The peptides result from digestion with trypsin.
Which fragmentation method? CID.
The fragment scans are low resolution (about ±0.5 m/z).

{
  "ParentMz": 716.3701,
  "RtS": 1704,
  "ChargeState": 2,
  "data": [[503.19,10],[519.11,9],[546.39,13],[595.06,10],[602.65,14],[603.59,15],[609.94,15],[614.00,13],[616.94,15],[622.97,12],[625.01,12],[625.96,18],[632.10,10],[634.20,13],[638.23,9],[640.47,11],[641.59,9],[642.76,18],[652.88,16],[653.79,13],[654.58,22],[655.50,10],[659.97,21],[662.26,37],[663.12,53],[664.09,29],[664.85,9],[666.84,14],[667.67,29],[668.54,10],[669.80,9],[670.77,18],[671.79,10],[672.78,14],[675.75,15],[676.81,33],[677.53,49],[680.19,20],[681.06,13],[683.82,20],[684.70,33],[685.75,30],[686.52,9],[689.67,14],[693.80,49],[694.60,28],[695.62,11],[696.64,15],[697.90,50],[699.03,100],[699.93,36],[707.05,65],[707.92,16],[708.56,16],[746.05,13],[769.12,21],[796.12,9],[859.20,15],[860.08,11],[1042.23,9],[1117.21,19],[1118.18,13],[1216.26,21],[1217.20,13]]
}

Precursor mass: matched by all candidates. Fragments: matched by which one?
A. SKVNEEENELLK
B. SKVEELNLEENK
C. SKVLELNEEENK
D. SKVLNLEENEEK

Option B. Matched b and y ion counts: 3 for A, 9 for B, 7 for C and 6 for D.

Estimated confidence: high
Identified fragments: precursor-H2O^2+ at 707.05, y4 at 519.11